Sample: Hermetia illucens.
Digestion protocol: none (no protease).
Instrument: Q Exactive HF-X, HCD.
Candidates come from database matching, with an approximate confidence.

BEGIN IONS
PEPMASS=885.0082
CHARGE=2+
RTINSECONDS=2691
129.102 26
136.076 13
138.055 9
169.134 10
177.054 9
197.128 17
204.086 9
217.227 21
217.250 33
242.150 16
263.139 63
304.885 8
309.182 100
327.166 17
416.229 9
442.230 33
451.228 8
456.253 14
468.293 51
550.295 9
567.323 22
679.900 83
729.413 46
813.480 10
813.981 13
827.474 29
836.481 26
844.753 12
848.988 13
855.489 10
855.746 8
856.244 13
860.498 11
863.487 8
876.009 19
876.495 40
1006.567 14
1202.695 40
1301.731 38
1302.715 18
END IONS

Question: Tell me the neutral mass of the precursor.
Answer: Take the m/z, subtract 1.00728, multiply what remains by 2, and you get 1768.002 Da.

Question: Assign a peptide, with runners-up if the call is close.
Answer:
1) VPVDRPVPVQVDRPVP, firm

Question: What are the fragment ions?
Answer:
* 468.293 = y4
* 1006.567 = y9
* 1202.695 = y11
* 679.900 = y12++
* 197.128 = b2
* 567.323 = b5
* 860.498 = b8
* 1301.731 = b12
* 729.413 = b13++
* 827.474 = b15++
* 550.295 = b5-NH3
* 169.134 = a2
* 876.009 = prec-H2O++
* 876.495 = prec-NH3++
* 442.230 = int(VQVD)

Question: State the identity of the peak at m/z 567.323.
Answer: At m/z 567.323: b5, corresponding to the first 5 residues (VPVDR), charge 1+.

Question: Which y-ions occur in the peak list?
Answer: y4, y9, y11 and y12.